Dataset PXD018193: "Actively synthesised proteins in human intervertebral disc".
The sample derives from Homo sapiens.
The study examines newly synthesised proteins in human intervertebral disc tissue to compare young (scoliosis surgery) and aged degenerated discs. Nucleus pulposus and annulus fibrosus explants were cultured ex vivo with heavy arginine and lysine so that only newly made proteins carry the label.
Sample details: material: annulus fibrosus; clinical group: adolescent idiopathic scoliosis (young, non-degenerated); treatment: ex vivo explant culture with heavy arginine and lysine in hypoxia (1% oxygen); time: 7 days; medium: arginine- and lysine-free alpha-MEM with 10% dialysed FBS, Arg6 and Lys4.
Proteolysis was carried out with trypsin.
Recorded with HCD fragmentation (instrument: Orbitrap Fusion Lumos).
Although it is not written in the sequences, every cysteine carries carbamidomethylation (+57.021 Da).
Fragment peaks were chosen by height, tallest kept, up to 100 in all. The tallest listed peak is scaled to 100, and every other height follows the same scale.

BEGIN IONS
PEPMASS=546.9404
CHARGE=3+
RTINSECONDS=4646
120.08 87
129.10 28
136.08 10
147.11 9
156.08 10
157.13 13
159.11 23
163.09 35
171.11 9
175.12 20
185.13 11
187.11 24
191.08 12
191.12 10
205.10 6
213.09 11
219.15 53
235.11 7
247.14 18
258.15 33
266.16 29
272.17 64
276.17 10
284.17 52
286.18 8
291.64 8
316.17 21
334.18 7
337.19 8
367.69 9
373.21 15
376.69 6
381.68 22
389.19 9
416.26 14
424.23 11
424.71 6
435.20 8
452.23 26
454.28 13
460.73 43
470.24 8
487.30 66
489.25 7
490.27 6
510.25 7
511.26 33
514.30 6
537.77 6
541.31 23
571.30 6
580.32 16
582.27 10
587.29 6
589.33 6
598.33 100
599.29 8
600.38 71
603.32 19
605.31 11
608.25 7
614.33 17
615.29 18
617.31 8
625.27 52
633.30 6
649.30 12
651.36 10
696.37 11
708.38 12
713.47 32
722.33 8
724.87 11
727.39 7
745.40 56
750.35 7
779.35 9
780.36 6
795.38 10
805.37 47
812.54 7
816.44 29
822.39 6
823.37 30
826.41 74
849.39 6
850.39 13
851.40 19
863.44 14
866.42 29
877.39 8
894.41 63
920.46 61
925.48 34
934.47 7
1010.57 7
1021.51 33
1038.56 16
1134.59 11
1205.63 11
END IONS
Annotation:
y1	147.11
y2	284.17
y4	454.28
y5	541.31
y6	598.33
y7	745.40
y7^2	373.21
y8	816.44
y13^2	724.87
b1	191.08
b3	510.25
b4	625.27
b5	722.33
b6	823.37
b7	894.41
y1-H2O	129.10
y2-H2O	266.16
y6-H2O	580.32
y7-H2O	727.39
b4-NH3	608.25
b6-H2O	805.37
b7-NH3	877.39
a1	163.09
a6	795.38
a7	866.42
internal-SGI	258.15
internal-YRD	435.20
internal-RDPT	470.24
F immonium	120.08
Y immonium	136.08
Proposed peptides:
  (+43.01)-FYRDPTAFGSGIHK	85%
Modified residues: carbamylation on the N-terminus
Chemical formula: C75H107N21O21
Monoisotopic mass: 1637.7950 Da
Precursor mass error: +2.6 ppm
Bonds covered: 11 of 13
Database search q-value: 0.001
Source protein: Hyaluronan and proteoglycan link protein 1 (HAPLN1, P10915)
Species: Homo sapiens
Residues the ladder does not order: Y2-R3, G11-I12